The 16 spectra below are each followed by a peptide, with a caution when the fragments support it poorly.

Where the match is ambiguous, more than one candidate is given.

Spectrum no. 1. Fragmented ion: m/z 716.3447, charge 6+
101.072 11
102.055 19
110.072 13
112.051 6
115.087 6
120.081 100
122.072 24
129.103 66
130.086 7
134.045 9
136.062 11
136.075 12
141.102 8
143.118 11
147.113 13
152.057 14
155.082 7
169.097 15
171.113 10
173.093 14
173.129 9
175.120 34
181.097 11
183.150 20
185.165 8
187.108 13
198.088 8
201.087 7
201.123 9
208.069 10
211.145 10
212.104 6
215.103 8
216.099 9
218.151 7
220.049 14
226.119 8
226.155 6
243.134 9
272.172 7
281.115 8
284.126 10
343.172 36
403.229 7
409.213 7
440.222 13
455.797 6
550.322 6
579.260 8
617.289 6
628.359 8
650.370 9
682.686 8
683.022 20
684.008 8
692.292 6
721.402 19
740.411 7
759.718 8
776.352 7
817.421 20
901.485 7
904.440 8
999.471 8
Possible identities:
  RADPPIAPT(+79.97)PQNT(+79.97)PLNTAPISSHAQQPGVASIKEEDLDR picked at isotope +1 (doubtful)
  RADPPIAPT(+79.97)PQNTPLNTAPISSHAQQPGVAS(+79.97)IKEEDLDR picked at isotope +1 (doubtful)
  RADPPIAPT(+79.97)PQNT(+79.97)PLN(+0.98)TAPISSHAQQPGVASIKEEDLDR (doubtful)
  RADPPIAPT(+79.97)PQNTPLNTAPISS(+79.97)HAQQPGVASIKEEDLDR picked at isotope +1 (doubtful)
Measured neutral mass: 4292.025 Da (M+1 peak)
Peak annotations, taking the likeliest candidate: Imm-Q = 101.072, Imm-E = 102.055, Imm-H = 110.072, y(1)+ = 175.120, b(4)-NH3++ = 212.104, ADP internal = 284.126, b(3)+ = 343.172, y(3)+ = 403.229, b(4)+ = 440.222, b(6)+ = 650.370, b(7)+ = 721.402, y(21)+++ = 759.718, y(6)+ = 776.352, b(9)-H3PO4+ = 901.485, y(7)+ = 904.440, b(9)+ = 999.471

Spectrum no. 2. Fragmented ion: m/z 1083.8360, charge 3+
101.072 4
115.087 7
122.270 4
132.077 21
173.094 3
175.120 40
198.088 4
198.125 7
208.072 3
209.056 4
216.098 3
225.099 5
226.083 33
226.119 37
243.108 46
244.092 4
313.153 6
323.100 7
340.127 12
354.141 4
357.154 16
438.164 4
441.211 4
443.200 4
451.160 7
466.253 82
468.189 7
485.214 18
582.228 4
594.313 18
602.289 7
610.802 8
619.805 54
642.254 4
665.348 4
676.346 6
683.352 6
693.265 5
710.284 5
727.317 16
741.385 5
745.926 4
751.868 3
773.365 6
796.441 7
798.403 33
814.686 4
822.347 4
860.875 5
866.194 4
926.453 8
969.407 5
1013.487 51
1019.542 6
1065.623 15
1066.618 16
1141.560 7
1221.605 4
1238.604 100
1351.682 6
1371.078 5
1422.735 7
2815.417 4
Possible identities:
  NQNQNQNQNQAQDQTAALPQSQGFQPGHR picked at isotope +2 (tentative)
  NQNQNQNQN(+0.98)QAQDQTAALPQSQGFQPGHR picked at isotope +1 (doubtful)
  NQNQNQNQNQAQDQ(+0.98)TAALPQSQGFQPGHR picked at isotope +1 (doubtful)
Measured neutral mass: 3248.486 Da (M+2 peak)
Peak annotations, taking the likeliest candidate: Imm-Q = 101.072, TA internal = 173.094, y(1)+ = 175.120, QS-H2O internal = 198.088, PQ-CO internal = 198.125, QS internal = 216.098, b(2)-H2O+ = 225.099, b(2)-NH3+ = 226.083, PQ internal = 226.119, b(2)+ = 243.108, QD internal = 244.092, PQS internal = 313.153, b(3)-NH3+ = 340.127, b(3)+ = 357.154, PQSQ internal = 441.211, y(4)+ = 466.253, b(4)-NH3+ = 468.189, b(4)+ = 485.214, b(5)-NH3+ = 582.228, y(5)+ = 594.313, y(11)-H2O++ = 610.802, y(11)++ = 619.805, y(12)++ = 676.346, b(6)-NH3+ = 710.284, b(6)+ = 727.317, y(6)+ = 741.385, y(7)+ = 798.403, y(8)+ = 926.453, b(8)+ = 969.407, y(9)+ = 1013.487, y(10)+ = 1141.560, y(11)+ = 1238.604, y(12)+ = 1351.682, y(13)+ = 1422.735

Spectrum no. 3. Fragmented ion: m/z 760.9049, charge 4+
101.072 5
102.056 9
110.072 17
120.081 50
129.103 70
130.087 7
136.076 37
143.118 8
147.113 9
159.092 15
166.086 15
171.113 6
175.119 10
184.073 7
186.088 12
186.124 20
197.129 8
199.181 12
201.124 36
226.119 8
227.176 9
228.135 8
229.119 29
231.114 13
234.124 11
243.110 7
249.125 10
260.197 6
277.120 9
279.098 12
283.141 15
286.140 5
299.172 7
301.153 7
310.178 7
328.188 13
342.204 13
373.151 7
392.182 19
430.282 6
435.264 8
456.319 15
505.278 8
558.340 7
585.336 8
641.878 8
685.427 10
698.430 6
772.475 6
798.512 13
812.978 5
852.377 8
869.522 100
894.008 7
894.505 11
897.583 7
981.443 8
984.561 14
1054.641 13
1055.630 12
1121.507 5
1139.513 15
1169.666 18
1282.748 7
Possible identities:
  WLEHGTGAETGIYDLLIDGKPTLQGVVR picked at isotope +2 (fairly confident)
Share of listed intensity explained: 42%
Measured neutral mass: 3039.590 Da (M+2 peak)
Peak annotations: Imm-Q = 101.072, Imm-E = 102.056, Imm-H = 110.072, Imm-Y = 136.076, Imm-W = 159.092, y(1)+ = 175.119, IDG internal = 286.140, LQG internal = 299.172, DGK internal = 301.153, DLL internal = 342.204, IYD internal = 392.182, y(4)+ = 430.282, y(8)++ = 435.264, y(5)+ = 558.340, y(11)++ = 585.336, y(12)++ = 641.878, y(7)+ = 772.475, y(8)+ = 869.522, y(16)++ = 894.008, y(16)++ isotope = 894.505, b(9)+ = 981.443, y(10)+ = 1054.641, b(11)-H2O+ = 1121.507, b(11)+ = 1139.513, y(11)+ = 1169.666, y(12)+ = 1282.748

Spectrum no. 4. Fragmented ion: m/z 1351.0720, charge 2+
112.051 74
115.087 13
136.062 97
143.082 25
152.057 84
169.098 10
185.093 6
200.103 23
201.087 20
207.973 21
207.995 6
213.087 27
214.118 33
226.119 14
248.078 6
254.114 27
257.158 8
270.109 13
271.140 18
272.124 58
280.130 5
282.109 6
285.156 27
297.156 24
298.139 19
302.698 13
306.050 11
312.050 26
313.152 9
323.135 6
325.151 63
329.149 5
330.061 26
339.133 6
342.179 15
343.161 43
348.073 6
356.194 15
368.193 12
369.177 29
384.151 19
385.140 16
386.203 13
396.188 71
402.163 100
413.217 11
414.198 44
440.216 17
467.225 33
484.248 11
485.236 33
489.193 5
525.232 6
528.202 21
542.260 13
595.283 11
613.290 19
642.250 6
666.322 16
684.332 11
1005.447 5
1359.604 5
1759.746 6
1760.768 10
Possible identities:
  EAAAAAQAGTPTTSHS(+79.97)HQEINGSPDGN picked at isotope +2 (tentative)
  EAAAAAQAGTPTTS(+79.97)HSHQEINGSPDGN picked at isotope +2 (doubtful)
  EAAAAAQAGT(+79.97)PTTSHSHQEINGSPDGN picked at isotope +2 (doubtful)
  EAAAAAQAGTPTT(+79.97)SHSHQEINGSPDGN picked at isotope +2 (doubtful)
Measured neutral mass: 2700.129 Da (M+2 peak)
Peak annotations, taking the likeliest candidate: AA-CO internal = 115.087, AA internal = 143.082, SP internal = 185.093, AQ internal = 200.103, b(2)+ = 201.087, PD internal = 213.087, AAA internal = 214.118, b(3)-H2O+ = 254.114, PDG internal = 270.109, AAQ internal = 271.140, b(3)+ = 272.124, ING internal = 285.156, b(4)-H2O+ = 325.151, AAAQ internal = 342.179, b(4)+ = 343.161, y(4)-H2O+ = 384.151, y(4)-NH3+ = 385.140, a(5)+ = 386.203, b(5)-H2O+ = 396.188, y(4)+ = 402.163, b(5)+ = 414.198, b(6)-H2O+ = 467.225, b(6)+ = 485.236, y(5)+ = 489.193, y(6)-H2O+ = 528.202, b(7)-H2O+ = 595.283, b(7)+ = 613.290, y(7)-H2O+ = 642.250, b(8)-H2O+ = 666.322, b(8)+ = 684.332, y(17)-H3PO4+ = 1759.746

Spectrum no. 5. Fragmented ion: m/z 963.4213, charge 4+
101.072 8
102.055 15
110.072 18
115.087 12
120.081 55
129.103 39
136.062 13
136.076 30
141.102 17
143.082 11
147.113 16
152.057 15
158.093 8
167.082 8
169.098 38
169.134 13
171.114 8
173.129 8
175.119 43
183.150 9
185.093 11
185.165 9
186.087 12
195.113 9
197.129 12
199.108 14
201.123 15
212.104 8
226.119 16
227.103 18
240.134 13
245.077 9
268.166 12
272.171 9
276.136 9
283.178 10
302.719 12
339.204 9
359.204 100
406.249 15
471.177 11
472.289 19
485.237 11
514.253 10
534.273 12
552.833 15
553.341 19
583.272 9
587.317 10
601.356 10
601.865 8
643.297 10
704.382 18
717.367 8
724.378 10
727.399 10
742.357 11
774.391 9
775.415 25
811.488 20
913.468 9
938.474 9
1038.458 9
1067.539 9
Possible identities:
  NAEGLPTTVDEVLAPAVPAGLEDGESDDEY(+79.97)EDIPSR (tentative)
  NAEGLPT(+79.97)TVDEVLAPAVPAGLEDGESDDEYEDIPSR (doubtful)
  NAEGLPTT(+79.97)VDEVLAPAVPAGLEDGESDDEYEDIPSR (doubtful)
  NAEGLPTTVDEVLAPAVPAGLEDGES(+79.97)DDEYEDIPSR (doubtful)
Measured neutral mass: 3849.656 Da
Peak annotations, taking the likeliest candidate: Imm-E = 102.055, Imm-Y = 136.076, a(2)+ = 158.093, y(1)+ = 175.119, b(2)+ = 186.087, PAG internal = 226.119, APA internal = 240.134, GLP internal = 268.166, APAV internal = 339.204, y(3)+ = 359.204, y(4)+ = 472.289, b(5)+ = 485.237, PTTVD internal = 514.253, PAGLED internal = 583.272, y(5)+ = 587.317, PTTVDE internal = 643.297

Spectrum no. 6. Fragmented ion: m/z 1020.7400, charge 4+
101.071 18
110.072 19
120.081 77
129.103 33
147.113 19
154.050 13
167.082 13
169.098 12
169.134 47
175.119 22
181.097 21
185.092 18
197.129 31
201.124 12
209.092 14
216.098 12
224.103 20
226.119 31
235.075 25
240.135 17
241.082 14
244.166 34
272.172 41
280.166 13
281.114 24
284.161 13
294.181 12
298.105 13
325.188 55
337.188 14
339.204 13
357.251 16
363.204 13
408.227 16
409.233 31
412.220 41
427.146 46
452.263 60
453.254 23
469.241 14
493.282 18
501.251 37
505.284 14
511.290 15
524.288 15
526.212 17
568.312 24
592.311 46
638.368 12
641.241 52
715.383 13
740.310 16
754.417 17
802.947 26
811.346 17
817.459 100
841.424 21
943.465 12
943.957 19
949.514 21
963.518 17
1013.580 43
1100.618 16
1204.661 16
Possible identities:
  SM(+15.99)SGQS(+79.97)FDDVFGPSLNVPVQSPTPPPAAASPVPQVQAFK picked at isotope +2 (doubtful)
  SM(+15.99)S(+79.97)GQSFDDVFGPSLNVPVQSPTPPPAAASPVPQVQAFK picked at isotope +2 (doubtful)
  SM(+15.99)SGQSFDDVFGPSLNVPVQS(+79.97)PTPPPAAASPVPQVQAFK picked at isotope +2 (doubtful)
Measured neutral mass: 4078.931 Da (M+2 peak)
Peak annotations, taking the likeliest candidate: Imm-Q = 101.071, Imm-F = 120.081, y(1)-H2O+ = 129.103, y(1)+ = 147.113, b(2)+ = 235.075, PAA internal = 240.135, SPV internal = 284.161, y(2)+ = 294.181, PVQ internal = 325.188, PPAA internal = 337.188, PPPA internal = 363.204, PPAAA internal = 408.227, y(7)++ = 409.233, PSLN internal = 412.220, y(4)+ = 493.282, PSLNV internal = 511.290, PQVQA internal = 524.288, y(15)++ = 754.417, y(16)++ = 802.947, y(7)+ = 817.459, y(9)+ = 1013.580, y(10)+ = 1100.618

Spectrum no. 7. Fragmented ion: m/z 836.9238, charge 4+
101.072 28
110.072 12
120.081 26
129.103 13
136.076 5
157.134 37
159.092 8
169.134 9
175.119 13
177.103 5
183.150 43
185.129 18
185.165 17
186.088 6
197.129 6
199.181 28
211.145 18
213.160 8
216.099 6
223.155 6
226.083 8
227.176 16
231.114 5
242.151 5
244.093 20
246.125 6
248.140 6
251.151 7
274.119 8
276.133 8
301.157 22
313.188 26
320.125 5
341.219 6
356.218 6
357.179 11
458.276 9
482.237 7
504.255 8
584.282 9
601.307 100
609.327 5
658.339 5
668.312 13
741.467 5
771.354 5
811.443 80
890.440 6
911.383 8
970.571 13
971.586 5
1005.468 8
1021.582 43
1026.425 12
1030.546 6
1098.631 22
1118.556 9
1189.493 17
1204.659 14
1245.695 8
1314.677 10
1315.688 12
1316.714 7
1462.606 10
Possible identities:
  AIQFGFDESPAITHSTPHAAGSVPIPIPGSNAR picked at isotope +2 (tentative)
Measured neutral mass: 3343.666 Da (M+2 peak)
Peak annotations: Imm-Q = 101.072, Imm-H = 110.072, Imm-F = 120.081, a(2)+ = 157.134, VP-CO internal = 169.134, y(1)+ = 175.119, PI-CO internal = 183.150, b(2)+ = 185.129, NA internal = 186.088, VP internal = 197.129, PI internal = 211.145, AGS internal = 216.099, IQ internal = 242.151, QF-CO internal = 248.140, QF internal = 276.133, y(6)++ = 301.157, b(3)+ = 313.188, GFD internal = 320.125, y(5)+ = 504.255, y(6)-NH3+ = 584.282, y(6)+ = 601.307, y(8)+ = 811.443, y(10)+ = 1021.582

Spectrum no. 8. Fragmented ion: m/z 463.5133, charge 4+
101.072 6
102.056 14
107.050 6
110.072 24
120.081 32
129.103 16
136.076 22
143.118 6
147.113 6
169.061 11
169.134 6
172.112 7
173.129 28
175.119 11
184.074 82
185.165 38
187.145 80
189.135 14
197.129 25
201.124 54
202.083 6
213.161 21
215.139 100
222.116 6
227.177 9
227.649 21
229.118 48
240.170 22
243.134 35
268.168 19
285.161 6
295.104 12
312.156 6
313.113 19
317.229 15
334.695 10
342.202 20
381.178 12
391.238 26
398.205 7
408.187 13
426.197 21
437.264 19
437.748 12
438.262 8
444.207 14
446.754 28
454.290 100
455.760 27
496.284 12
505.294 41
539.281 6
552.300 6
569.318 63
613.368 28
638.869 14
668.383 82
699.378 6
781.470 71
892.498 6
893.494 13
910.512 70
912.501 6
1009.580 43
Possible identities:
  LEGGSLATIVEIVDHKR(+14.02) (leaning)
  LEGGSLATIVEIVDHK(+14.02)R (doubtful)
Measured neutral mass: 1850.024 Da
Peak annotations, taking the likeliest candidate: Imm-E = 102.056, Imm-H = 110.072, SL-CO internal = 173.129, GGS-H2O internal = 184.074, IV-CO internal = 185.165, y(1)+ = 189.135, SL internal = 201.124, GGS internal = 202.083, IV internal = 213.161, a(2)+ = 215.139, y(3)++ = 227.649, VE internal = 229.118, b(2)+ = 243.134, y(4)++ = 285.161, y(2)+ = 317.229, y(5)++ = 334.695, IVE internal = 342.202, y(6)++ = 391.238, b(5)-H2O+ = 426.197, y(3)-NH3+ = 437.264, b(5)+ = 444.207, y(7)-H2O++ = 446.754, y(3)+ = 454.290, y(7)++ = 455.760, y(8)-H2O++ = 496.284, y(8)++ = 505.294, b(6)-H2O+ = 539.281, y(4)+ = 569.318, y(11)-H2O++ = 638.869, y(5)+ = 668.383, y(6)+ = 781.470, y(7)-H2O+ = 892.498, y(7)-NH3+ = 893.494, y(7)+ = 910.512, y(8)+ = 1009.580

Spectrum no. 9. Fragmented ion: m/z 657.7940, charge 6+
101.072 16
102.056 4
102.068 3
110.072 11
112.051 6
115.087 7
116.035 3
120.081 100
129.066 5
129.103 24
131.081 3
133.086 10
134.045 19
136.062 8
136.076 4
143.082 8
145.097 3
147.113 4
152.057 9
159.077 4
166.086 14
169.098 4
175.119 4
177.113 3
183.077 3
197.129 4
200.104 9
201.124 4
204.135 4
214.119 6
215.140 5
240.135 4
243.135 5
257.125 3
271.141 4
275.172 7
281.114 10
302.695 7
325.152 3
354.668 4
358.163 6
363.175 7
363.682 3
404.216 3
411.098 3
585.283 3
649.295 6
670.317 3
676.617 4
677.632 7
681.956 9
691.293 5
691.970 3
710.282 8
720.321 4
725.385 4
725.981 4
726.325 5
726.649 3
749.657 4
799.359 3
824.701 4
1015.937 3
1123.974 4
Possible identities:
  IEDLNASAQAAAAQQLAS(+79.97)QSAEHDHAGHTHEHEEAGK picked at isotope +2 (doubtful)
  IEDLNASAQAAAAQQLASQS(+79.97)AEHDHAGHTHEHEEAGK picked at isotope +2 (doubtful)
  IEDLNAS(+79.97)AQAAAAQQLASQSAEHDHAGHTHEHEEAGK picked at isotope +2 (doubtful)
  IEDLNASAQAAAAQQLASQSAEHDHAGHT(+79.97)HEHEEAGK picked at isotope +2 (doubtful)
Measured neutral mass: 3940.720 Da (M+2 peak)
Peak annotations, taking the likeliest candidate: Imm-Q = 101.072, Imm-E = 102.056, Imm-H = 110.072, y(1)-H2O+ = 129.103, y(1)+ = 147.113, y(2)+ = 204.135, a(2)+ = 215.140, b(2)+ = 243.135, y(3)+ = 275.172, b(3)+ = 358.163, y(4)+ = 404.216, b(5)+ = 585.283, y(6)+ = 670.317, y(13)++ = 720.321, b(7)-NH3+ = 726.325, y(7)+ = 799.359, y(21)-H3PO4++ = 1123.974

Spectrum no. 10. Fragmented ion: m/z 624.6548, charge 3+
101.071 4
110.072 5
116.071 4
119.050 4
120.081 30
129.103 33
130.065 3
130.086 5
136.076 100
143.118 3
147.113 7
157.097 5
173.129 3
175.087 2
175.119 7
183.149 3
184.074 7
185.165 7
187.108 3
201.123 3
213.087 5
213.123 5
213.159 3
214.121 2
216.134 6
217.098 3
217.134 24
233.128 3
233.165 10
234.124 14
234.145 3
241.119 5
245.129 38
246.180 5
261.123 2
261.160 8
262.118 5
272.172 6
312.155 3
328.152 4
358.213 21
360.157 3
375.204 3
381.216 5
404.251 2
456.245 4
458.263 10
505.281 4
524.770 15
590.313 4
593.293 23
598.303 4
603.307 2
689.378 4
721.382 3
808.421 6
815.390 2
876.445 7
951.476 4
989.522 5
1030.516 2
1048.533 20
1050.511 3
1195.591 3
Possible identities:
  GVYPFLFPE(+14.02)SKPDFSK (fairly confident)
Error: -4.3 ppm
Share of listed intensity explained: 75%
Measured neutral mass: 1870.943 Da
Peak annotations: Imm-F = 120.081, a(2)+ = 129.103, y(1)-NH3+ = 130.086, Imm-Y = 136.076, y(1)+ = 147.113, b(2)+ = 157.097, PD internal = 213.087, PE(+14.02)-CO internal = 213.123, y(2)-H2O+ = 216.134, PF-CO internal = 217.134, YP-CO internal = 233.128, FL-CO internal = 233.165, y(2)+ = 234.145, PE(+14.02) internal = 241.119, PF internal = 245.129, YP internal = 261.123, FL internal = 261.160, PE(+14.02)S internal = 328.152, PFL internal = 358.213, PDF internal = 360.157, y(3)+ = 381.216, PE(+14.02)SK internal = 456.245, PFLF internal = 505.281, y(9)++ = 524.770, y(5)+ = 593.293, y(10)++ = 598.303, y(6)+ = 721.382, y(7)+ = 808.421, y(8)+ = 951.476, y(9)-H2O+ = 1030.516, y(9)+ = 1048.533, y(10)+ = 1195.591

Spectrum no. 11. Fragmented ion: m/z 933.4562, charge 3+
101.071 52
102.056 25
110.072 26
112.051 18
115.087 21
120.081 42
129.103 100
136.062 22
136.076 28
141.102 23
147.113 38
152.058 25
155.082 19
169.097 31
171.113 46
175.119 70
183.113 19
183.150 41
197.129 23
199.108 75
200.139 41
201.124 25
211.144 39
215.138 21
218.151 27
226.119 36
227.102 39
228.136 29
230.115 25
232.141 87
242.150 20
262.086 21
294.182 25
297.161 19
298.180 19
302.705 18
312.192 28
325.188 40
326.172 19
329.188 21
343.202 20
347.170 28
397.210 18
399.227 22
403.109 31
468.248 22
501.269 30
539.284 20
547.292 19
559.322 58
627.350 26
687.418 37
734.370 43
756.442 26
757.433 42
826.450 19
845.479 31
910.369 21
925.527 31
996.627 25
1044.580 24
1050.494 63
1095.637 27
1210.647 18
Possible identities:
  ITQVVDSEDASSSSS(+79.97)DLPLVKPSISR picked at isotope +1 (doubtful)
  ITQVVDSEDASSSS(+79.97)SDLPLVKPSISR picked at isotope +1 (doubtful)
  ITQVVDSEDASSS(+79.97)SSDLPLVKPSISR picked at isotope +1 (doubtful)
  ITQVVDSEDASS(+79.97)SSSDLPLVKPSISR picked at isotope +1 (doubtful)
Measured neutral mass: 2797.347 Da (M+1 peak)
Peak annotations, taking the likeliest candidate: Imm-Q = 101.071, Imm-E = 102.056, y(1)+ = 175.119, b(2)-H2O+ = 197.129, b(2)+ = 215.138, b(3)-H2O+ = 325.188, b(3)-NH3+ = 326.172, b(3)+ = 343.202, y(5)+ = 559.322, y(6)+ = 687.418, y(9)+ = 996.627

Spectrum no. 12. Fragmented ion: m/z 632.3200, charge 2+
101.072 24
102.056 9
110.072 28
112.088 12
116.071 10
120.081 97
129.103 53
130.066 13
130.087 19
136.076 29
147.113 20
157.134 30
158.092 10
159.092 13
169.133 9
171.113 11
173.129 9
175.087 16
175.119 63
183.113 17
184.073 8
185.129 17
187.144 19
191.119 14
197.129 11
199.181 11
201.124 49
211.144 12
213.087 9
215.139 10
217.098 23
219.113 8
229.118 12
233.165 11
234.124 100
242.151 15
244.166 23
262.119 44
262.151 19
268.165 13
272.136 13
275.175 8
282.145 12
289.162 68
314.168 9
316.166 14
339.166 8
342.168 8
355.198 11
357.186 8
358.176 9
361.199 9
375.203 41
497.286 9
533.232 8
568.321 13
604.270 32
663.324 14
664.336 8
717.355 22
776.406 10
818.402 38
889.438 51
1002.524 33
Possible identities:
  NFLATLAEN(+0.98)NR (confident)
Error: -0.1 ppm
Share of listed intensity explained: 54%
Measured neutral mass: 1262.625 Da
Peak annotations: Imm-E = 102.056, Imm-R-NH3 = 112.088, Imm-F = 120.081, LA-CO internal = 157.134, y(1)-NH3+ = 158.092, y(1)+ = 175.119, LA internal = 185.129, TL-CO internal = 187.144, TL-H2O internal = 197.129, TL internal = 215.139, a(2)+ = 234.124, b(2)+ = 262.119, y(2)-NH3+ = 272.136, y(2)+ = 289.162, b(3)-NH3+ = 358.176, b(3)+ = 375.203, y(4)+ = 533.232, y(5)+ = 604.270, y(6)+ = 717.355, y(7)+ = 818.402, y(8)+ = 889.438, y(9)+ = 1002.524

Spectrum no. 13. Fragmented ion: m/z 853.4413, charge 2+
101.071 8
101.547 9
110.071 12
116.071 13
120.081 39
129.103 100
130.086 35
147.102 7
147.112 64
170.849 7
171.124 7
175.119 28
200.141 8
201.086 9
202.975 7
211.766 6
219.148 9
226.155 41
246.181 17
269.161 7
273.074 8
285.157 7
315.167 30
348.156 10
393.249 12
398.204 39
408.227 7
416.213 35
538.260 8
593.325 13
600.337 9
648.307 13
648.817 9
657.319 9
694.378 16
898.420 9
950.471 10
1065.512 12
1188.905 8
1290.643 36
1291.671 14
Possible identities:
  KADTPKDQQTGE(+14.02)FVK (fairly confident)
Error: -0.1 ppm
Share of listed intensity explained: 69%
Measured neutral mass: 1704.868 Da
Peak annotations: Imm-Q = 101.071, Imm-F = 120.081, y(1)-H2O+ = 129.103, y(1)-NH3+ = 130.086, y(1)+ = 147.112, b(2)+ = 200.141, GE(+14.02) internal = 201.086, PK internal = 226.155, y(2)+ = 246.181, b(3)+ = 315.167, GE(+14.02)F internal = 348.156, y(3)+ = 393.249, b(4)-H2O+ = 398.204, b(4)+ = 416.213, y(5)+ = 593.325, b(12)-H2O++ = 648.307, b(12)-NH3++ = 648.817, b(12)++ = 657.319, y(6)+ = 694.378, y(9)+ = 1065.512

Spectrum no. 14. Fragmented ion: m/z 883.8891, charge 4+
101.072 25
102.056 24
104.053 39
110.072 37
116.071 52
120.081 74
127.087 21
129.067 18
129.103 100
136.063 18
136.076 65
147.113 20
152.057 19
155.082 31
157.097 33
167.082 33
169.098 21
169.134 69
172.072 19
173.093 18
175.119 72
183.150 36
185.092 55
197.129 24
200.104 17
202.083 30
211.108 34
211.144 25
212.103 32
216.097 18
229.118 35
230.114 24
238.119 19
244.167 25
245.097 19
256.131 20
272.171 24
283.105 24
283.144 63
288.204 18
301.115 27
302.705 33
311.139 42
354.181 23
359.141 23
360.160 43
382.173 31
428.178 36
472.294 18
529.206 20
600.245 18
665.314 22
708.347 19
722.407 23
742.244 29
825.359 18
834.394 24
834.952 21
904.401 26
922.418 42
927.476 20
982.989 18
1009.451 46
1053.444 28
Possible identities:
  YFATTAAAQATGPLMGAATEAGNPVPSGGEPM(+15.99)NTS(+79.97)P picked at isotope +1 (tentative)
Measured neutral mass: 3531.527 Da (M+1 peak)
Peak annotations: Imm-Q = 101.072, Imm-E = 102.056, Imm-M = 104.053, y(1)+ = 116.071, Imm-F = 120.081, Imm-Y = 136.076, y(2)-H3PO4+ = 185.092, GAA internal = 200.104, SGG internal = 202.083, ATG-H2O internal = 212.103, ATG internal = 230.114, TGP-H2O internal = 238.119, TGP internal = 256.131, a(2)+ = 283.144, b(2)+ = 311.139, a(3)+ = 354.181, PM(+15.99)N internal = 359.141, b(3)+ = 382.173, PSGGE internal = 428.178, b(7)-H2O+ = 708.347, y(6)+ = 742.244

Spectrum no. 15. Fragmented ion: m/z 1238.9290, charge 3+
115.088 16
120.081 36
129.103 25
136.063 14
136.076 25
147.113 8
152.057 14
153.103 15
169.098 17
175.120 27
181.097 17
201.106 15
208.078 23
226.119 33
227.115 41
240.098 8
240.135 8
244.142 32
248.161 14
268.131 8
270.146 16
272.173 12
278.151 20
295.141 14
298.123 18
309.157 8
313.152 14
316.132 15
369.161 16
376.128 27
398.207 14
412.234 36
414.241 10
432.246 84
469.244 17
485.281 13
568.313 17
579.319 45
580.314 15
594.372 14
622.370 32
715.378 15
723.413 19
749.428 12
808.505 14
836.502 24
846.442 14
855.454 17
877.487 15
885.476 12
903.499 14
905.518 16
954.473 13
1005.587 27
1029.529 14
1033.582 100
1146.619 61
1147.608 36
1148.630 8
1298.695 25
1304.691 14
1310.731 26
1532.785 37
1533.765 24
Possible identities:
  SRPAPITIS(+79.97)QPPT(+79.97)PQSSLYPMSAPATGAAVFPSTK picked at isotope +1 (tentative)
  SRPAPITIS(+79.97)QPPTPQSS(+79.97)LYPMSAPATGAAVFPSTK picked at isotope +1 (doubtful)
  SRPAPITIS(+79.97)QPPTPQS(+79.97)SLYPMSAPATGAAVFPSTK picked at isotope +1 (doubtful)
  SRPAPITISQPPT(+79.97)PQSS(+79.97)LYPMSAPATGAAVFPSTK picked at isotope +1 (doubtful)
Measured neutral mass: 3713.765 Da (M+1 peak)
Peak annotations, taking the likeliest candidate: Imm-F = 120.081, y(1)-H2O+ = 129.103, Imm-Y = 136.076, y(1)+ = 147.113, PA internal = 169.098, QP internal = 226.119, b(2)-NH3+ = 227.115, APA internal = 240.135, b(2)+ = 244.142, y(2)+ = 248.161, PAT internal = 270.146, PQS-H2O internal = 295.141, PMS-H2O internal = 298.123, PQS internal = 313.152, PMS internal = 316.132, PPT(+79.97) internal = 376.128, PATGA internal = 398.207, b(4)+ = 412.234, y(4)-H2O+ = 414.241, y(4)+ = 432.246, PATGAA internal = 469.244, y(5)+ = 579.319, a(6)+ = 594.372, b(6)+ = 622.370, b(7)+ = 723.413, y(7)+ = 749.428, a(8)+ = 808.505, b(8)+ = 836.502, y(9)+ = 877.487, b(9)-H3PO4+ = 905.518, b(10)-H3PO4+ = 1033.582, y(12)+ = 1146.619, y(14)+ = 1304.691, y(16)+ = 1532.785

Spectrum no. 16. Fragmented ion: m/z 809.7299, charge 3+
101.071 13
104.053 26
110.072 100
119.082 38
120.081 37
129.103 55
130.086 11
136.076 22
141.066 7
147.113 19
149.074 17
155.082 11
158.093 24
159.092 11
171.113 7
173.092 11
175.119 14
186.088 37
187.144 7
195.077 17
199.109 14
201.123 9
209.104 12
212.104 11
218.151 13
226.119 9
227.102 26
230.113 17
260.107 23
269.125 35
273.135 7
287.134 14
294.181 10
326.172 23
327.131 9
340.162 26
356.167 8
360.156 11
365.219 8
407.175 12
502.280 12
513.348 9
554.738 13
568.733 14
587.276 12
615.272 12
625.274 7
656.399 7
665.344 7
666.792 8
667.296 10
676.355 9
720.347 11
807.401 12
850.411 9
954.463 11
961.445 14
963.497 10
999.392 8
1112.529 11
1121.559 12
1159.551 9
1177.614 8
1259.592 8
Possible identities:
  MQFAHPDGDHLTLLNAYHAFK picked at isotope +1 (confident)
Share of listed intensity explained: 43%
Measured neutral mass: 2426.168 Da (M+1 peak)
Peak annotations: Imm-Q = 101.071, Imm-M = 104.053, Imm-H = 110.072, Imm-F = 120.081, y(1)-H2O+ = 129.103, y(1)-NH3+ = 130.086, Imm-Y = 136.076, y(1)+ = 147.113, b(2)+ = 260.107, y(2)+ = 294.181, y(3)+ = 365.219, b(3)+ = 407.175, y(4)+ = 502.280, b(10)++ = 568.733, a(5)+ = 587.276, b(5)+ = 615.272, b(11)++ = 625.274, y(5)+ = 665.344, b(12)-H2O++ = 666.792, b(12)-H2O++ isotope = 667.296, y(7)+ = 850.411, y(8)+ = 963.497, b(9)+ = 999.392

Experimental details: Sample from Neurospora crassa. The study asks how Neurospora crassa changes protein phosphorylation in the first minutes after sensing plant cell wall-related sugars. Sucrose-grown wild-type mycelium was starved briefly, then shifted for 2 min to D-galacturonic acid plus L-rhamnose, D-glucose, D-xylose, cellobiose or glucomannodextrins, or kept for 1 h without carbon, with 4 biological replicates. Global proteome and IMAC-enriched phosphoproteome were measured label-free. Protease used: trypsin. Note that the instrument was Q Exactive.